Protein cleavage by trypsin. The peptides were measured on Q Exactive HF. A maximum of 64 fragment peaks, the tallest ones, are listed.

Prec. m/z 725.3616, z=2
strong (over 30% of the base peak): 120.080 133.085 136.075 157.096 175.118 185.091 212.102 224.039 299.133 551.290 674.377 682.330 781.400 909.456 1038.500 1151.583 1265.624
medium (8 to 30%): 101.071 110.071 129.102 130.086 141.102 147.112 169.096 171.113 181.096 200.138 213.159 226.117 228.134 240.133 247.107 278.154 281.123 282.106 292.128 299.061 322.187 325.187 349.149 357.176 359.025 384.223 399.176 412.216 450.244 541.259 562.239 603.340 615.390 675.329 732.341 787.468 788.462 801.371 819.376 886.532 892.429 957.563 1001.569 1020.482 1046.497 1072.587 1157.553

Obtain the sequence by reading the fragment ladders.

The neutral mass of the precursor (m/z 725.3616, 2+) is 1448.709 Da.

The y ladder begins at 19.018 (water plus a proton) and is read from the C-terminus:
y1 175.118: +156.100 = R
y2 322.187: +147.069 = F
y3 450.244: +128.057 = Q
y4 551.290: +101.046 = T
y5 682.330: +131.040 = M
y6 781.400: +99.070 = V
y7 909.456: +128.056 = Q
y8 1038.500: +129.044 = E
y9 1151.583: +113.083 = L/I
y10 1265.624: +114.041 = N
End of the y ladder to MH+: 184.09 = a gap that may be P + S (this step gives no order)

Start at 1.007 (a proton) and follow the b series from the N-terminus:
b2 185.091: +184.084 = a gap that may be P + S (this step gives no order)
b3 299.133: +114.042 = N
b4 412.216: +113.083 = L/I
b5 541.259: +129.043 = E

Together the steps give <184.084>NLEQVMTQFR, with each open stretch written as its mass. Any L could be I.

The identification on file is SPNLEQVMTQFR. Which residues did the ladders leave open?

184.084: SP, 184.085 by calculation
The peptide's calculated mass is 1448.708 Da.

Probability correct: 0.99
Explained peaks:
101.071,imm. Q
120.080,imm. F
157.096,a2
175.118,y1
185.091,b2
200.138,internal NL-CO
212.102,internal PN
228.134,internal NL
281.123,b3-H2O
282.106,b3-NH3
299.133,b3
322.187,y2
325.187,internal PNL
357.176,internal NLE
384.223,a4
412.216,b4
450.244,y3
541.259,b5
551.290,y4
682.330,y5
781.400,y6
892.429,y7-NH3
909.456,y7
1020.482,y8-H2O
1038.500,y8
1151.583,y9
1265.624,y10
Probable second peptide in the scan: HGGFYLGSIGGPAAVLAQQSIK/3 at m/z 724.39, with y1 147.112, b4 399.176, b5 562.239, y5 603.340, y6 674.377, b7 732.341, y7 787.468, b8 819.376, y8 886.532, y9 957.563, b11 1046.497